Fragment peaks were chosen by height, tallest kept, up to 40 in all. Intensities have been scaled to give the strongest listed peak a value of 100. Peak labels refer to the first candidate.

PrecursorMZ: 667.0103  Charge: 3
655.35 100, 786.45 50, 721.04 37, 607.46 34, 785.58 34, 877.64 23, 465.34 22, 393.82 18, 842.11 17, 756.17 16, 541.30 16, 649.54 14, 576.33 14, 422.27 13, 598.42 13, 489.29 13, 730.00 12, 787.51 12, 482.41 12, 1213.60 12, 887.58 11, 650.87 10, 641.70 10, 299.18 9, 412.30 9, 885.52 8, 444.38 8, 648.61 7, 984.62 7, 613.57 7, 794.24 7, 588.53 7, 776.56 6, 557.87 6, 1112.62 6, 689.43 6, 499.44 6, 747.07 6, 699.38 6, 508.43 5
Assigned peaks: 655.35 -> b13(2+) | 786.45 -> y8 | 721.04 -> y15-H2O(2+) | 607.46 -> b12(2+) | 785.58 -> y16-H2O(2+) | 877.64 -> b18(2+) or y18-H2O(2+) | 393.82 -> y8(2+) | 842.11 -> b17(2+) or y17-H2O(2+) | 756.17 -> b15(2+) | 541.30 -> b5 | 576.33 -> y6 | 598.42 -> b6 or b12-H2O(2+) | 489.29 -> y5 | 730.00 -> y15(2+) | 787.51 -> y8 13C | 1213.60 -> b12 | 887.58 -> y9 | 650.87 -> y13(2+) | 299.18 -> b3 | 412.30 -> b4 | 885.52 -> b9 | 444.38 -> y9(2+) | 984.62 -> b10 | 613.57 -> y12-H2O(2+) | 794.24 -> y16(2+) | 557.87 -> y11(2+) | 1112.62 -> b11 | 689.43 -> y7 | 499.44 -> y10-H2O(2+) | 747.07 -> b15-H2O(2+) | 699.38 -> b7 | 508.43 -> y10(2+)
Match: LNALEGTGEVQTPLSGDAAR, firm
Modified residues: none | Formula: C83H139N25O32 | Theoretical neutral mass: 1998.0018 Da | Precursor error: +3.6 ppm | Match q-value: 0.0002 | Observed mass: 1998.009 Da | Order not fixed by the main ion series: L1-A3, G6-T7, G8-E9, G16-R20

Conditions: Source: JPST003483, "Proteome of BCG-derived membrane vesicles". The sample comes from Mycobacterium tuberculosis variant bovis BCG. Experimental condition: strain: BCG; material: membrane vesicles; extract: SDS-PAGE in-gel tryptic digest. Enzyme: trypsin. Note that the instrument was LTQ Orbitrap Velos Pro. MS2 resolution: low (0.5 m/z tolerance).